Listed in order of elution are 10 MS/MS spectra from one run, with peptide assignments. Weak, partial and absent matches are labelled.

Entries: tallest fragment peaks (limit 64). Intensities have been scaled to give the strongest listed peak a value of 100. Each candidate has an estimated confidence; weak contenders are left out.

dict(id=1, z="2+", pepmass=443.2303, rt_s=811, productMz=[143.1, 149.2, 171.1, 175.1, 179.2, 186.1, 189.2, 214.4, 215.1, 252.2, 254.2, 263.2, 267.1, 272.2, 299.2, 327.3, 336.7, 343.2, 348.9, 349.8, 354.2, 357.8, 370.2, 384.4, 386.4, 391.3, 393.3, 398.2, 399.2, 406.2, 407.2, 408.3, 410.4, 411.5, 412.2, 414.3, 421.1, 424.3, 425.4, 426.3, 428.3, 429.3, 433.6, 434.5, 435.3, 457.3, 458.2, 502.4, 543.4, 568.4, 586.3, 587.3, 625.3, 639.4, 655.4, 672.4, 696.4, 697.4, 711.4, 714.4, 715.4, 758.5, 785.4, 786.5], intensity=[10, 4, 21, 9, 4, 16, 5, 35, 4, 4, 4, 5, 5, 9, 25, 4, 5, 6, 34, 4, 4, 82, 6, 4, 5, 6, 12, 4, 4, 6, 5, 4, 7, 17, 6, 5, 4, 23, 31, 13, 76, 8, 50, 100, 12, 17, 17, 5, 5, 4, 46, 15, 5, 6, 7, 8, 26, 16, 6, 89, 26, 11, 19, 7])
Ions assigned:
y1 +R: 175.1
y3 +PR: 428.3
y4 +D: 543.4
y4²⁺: 272.2
y5 +E: 672.4
b3 +NVE: 343.2
b4 +D: 458.2
b6 +PR: 711.4
y3-H2O: 410.4
y5-NH3: 655.4
a2: 186.1
precursor-H2O²⁺: 434.5
y3 13C: 429.3
Putative peptide: NVEDPRR
P(correct): 0.70

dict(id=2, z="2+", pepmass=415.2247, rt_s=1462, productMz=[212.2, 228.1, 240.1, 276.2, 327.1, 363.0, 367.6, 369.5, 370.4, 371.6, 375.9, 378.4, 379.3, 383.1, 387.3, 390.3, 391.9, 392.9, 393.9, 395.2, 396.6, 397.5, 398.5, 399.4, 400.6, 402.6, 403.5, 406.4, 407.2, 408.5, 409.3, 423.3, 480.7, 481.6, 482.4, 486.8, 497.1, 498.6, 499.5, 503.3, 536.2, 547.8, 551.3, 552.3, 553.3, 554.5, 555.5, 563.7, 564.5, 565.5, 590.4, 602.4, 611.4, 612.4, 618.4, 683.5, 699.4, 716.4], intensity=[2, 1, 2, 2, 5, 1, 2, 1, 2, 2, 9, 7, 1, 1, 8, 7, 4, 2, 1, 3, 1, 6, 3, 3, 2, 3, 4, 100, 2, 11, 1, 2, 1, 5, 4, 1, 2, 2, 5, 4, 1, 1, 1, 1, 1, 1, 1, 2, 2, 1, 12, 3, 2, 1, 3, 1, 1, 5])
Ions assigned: none made
Putative peptide: no peptide assigned

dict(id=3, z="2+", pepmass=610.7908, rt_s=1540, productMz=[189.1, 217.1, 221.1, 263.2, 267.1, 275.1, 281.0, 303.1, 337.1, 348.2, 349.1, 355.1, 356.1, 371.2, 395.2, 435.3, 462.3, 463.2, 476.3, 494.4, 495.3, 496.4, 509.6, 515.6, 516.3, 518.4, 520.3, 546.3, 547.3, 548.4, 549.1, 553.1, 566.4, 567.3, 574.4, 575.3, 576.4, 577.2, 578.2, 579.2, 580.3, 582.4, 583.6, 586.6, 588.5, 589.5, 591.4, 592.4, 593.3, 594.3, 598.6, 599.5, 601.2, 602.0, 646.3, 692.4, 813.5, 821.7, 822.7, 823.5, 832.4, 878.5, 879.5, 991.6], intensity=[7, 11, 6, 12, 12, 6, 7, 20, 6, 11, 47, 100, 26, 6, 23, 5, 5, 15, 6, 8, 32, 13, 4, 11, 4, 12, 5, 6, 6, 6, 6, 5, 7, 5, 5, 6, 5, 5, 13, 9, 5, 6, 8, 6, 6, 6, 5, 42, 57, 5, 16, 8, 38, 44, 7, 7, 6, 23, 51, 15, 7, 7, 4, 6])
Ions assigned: none made
Putative peptide: no peptide assigned

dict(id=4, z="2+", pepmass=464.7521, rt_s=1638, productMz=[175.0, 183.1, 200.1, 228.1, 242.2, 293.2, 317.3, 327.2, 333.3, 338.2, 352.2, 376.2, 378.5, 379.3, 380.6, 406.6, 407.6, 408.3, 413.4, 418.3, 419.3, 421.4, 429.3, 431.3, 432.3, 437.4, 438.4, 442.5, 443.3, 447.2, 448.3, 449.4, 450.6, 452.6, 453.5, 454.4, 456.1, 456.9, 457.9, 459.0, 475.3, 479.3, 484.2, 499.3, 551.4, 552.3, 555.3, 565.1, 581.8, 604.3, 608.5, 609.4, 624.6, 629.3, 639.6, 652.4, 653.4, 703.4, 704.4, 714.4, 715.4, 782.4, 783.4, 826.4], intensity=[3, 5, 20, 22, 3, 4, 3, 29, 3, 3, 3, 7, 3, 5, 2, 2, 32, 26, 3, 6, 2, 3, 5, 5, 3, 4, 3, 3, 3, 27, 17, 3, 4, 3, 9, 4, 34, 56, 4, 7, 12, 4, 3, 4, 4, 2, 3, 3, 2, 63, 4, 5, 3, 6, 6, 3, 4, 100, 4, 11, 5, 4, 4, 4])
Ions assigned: none made
Putative peptide: unidentified

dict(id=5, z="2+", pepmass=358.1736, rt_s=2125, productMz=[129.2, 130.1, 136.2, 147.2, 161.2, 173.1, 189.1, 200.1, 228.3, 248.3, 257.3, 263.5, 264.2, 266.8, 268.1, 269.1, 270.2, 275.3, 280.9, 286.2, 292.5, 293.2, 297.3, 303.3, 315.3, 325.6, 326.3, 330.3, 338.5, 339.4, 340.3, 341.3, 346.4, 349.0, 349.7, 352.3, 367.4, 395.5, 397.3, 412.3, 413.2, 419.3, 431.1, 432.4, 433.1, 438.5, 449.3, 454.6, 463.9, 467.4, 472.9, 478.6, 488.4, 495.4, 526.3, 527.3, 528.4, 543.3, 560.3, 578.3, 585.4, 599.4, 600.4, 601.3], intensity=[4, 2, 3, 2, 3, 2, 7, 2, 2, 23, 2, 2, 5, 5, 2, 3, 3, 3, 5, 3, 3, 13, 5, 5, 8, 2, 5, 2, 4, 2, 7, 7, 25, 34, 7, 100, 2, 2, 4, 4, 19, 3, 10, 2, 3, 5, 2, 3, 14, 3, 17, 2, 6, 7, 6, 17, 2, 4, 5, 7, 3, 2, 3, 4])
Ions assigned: none made
Putative peptide: no reliable match

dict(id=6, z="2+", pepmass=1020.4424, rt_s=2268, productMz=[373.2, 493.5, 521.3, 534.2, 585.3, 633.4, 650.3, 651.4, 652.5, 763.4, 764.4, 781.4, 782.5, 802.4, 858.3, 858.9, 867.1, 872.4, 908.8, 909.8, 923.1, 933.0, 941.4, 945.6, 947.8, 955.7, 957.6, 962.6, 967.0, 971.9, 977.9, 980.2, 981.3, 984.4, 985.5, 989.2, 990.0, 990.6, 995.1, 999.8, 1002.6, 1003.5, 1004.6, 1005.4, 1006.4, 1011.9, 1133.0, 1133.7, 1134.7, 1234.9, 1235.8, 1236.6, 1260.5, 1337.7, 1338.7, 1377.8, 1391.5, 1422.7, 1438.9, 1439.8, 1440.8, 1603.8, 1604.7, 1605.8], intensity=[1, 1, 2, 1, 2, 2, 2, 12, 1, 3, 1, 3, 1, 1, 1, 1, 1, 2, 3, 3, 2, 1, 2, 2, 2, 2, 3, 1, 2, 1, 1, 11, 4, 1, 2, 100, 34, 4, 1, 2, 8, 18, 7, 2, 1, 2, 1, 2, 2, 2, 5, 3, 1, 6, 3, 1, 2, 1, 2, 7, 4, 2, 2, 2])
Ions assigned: none made
Putative peptide: no reliable match

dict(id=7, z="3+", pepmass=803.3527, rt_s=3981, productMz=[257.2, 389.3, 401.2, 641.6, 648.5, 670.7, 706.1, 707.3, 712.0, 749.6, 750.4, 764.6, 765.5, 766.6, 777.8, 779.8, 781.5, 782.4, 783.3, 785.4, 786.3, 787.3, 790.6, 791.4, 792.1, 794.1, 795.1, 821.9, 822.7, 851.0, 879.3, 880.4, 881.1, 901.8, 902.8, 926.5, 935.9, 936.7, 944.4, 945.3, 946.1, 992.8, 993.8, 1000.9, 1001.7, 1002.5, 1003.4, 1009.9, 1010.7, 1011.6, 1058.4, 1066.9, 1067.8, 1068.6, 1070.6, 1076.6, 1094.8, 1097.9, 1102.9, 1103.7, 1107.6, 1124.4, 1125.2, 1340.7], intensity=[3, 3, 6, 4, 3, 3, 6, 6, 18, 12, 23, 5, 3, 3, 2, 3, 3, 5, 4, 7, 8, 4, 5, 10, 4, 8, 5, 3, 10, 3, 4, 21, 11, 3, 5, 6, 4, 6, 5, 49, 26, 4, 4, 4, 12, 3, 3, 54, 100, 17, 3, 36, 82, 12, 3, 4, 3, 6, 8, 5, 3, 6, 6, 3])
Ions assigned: none made
Putative peptide: unassigned

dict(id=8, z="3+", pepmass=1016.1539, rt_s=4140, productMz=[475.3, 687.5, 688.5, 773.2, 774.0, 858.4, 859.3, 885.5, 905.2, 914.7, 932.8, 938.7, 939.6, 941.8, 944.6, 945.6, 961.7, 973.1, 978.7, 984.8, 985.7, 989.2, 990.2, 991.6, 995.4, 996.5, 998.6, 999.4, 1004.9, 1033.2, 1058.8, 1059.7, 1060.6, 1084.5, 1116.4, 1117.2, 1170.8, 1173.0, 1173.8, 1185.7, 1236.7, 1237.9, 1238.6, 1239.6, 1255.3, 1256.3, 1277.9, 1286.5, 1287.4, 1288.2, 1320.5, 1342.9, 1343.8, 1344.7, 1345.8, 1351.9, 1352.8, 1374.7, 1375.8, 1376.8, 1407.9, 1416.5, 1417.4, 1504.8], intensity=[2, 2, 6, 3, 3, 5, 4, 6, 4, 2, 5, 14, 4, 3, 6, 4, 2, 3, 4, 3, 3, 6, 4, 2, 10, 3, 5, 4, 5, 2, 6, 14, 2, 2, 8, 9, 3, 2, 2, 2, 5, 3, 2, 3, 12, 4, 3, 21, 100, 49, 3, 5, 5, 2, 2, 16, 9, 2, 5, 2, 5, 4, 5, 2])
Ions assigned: none made
Putative peptide: no confident match

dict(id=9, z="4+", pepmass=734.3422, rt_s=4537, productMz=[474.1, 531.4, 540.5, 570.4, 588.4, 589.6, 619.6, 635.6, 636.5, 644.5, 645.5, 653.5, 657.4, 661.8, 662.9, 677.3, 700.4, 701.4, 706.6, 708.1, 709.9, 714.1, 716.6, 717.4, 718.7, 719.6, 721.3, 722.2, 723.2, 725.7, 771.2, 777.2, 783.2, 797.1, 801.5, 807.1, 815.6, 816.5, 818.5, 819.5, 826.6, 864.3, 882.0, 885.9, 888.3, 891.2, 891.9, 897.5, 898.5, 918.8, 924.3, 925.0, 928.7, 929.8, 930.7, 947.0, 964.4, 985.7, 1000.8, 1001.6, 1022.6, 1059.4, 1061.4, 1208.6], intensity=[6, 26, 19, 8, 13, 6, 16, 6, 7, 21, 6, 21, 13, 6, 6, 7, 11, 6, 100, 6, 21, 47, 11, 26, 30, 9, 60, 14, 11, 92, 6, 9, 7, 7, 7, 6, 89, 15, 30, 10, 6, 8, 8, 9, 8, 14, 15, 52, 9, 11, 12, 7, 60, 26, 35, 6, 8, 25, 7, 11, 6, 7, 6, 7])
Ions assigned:
y5: 588.4
y6 +E: 717.4
y7 +T: 818.5
y9²⁺ +NM[+15.9949]: 540.5
y10 +E: 1208.6
y11²⁺ +P: 653.5
b11²⁺: 677.3
b13²⁺ +IY: 815.6
b15²⁺ +PE: 928.7
b16²⁺ +N: 985.7
b16³⁺: 657.4
b17³⁺ +M[+15.9949]: 706.6
b22³⁺: 897.5
b15³⁺ or b10²⁺: 619.6
b14²⁺ or b21³⁺: 864.3
y5 13C: 589.6
y7 13C: 819.5
Putative peptide: WSEEHKDVQVDIYPENM[+15.9949]TEENVVK
P(correct): 0.99
Theoretical neutral mass: 2933.3389 Da; Precursor error: +0.3 ppm; Order taken from the database: W1-D11, I12-Y13, E20-V22, V23-K24

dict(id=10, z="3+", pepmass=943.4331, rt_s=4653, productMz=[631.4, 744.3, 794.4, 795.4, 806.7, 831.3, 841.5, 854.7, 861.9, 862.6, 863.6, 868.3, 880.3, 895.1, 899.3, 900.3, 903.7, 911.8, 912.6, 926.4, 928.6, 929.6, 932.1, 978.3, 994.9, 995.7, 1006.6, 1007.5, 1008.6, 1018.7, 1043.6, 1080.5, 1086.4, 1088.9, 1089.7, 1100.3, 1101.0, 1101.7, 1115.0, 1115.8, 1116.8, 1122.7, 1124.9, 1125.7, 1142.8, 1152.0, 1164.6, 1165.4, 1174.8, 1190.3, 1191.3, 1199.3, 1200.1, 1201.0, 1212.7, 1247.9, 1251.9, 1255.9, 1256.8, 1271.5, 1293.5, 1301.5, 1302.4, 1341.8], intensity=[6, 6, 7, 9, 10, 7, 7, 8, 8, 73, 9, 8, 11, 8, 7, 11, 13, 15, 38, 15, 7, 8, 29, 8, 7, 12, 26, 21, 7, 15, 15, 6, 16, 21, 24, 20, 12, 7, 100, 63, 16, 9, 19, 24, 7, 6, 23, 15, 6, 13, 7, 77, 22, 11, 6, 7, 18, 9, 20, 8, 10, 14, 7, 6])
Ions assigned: none made
Putative peptide: unidentified

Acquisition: Source organism: Clostridioides difficile 630. Cytosolic protein from sonicated cells, 14N sample mixed 1:1 with 15N heavy standard, SDS-PAGE with 10 gel slices, in-gel trypsin digestion, iRT peptides; nanoLC C18 80 min gradient, LTQ Orbitrap Velos Pro, top-20 DDA. Experimental condition: strain: 630Δerm; material: cells; extract: cytosolic protein fraction; medium: brain heart infusion (BHI) complex medium; time: late exponential phase; internal standard: 15N-labelled cells grown on 15N-CDCM. Digestion of the proteins employed trypsin. The mass spectrometer used was LTQ Orbitrap Velos, with CID as the fragmentation method. The fragment scans are low resolution (about ±0.5 m/z).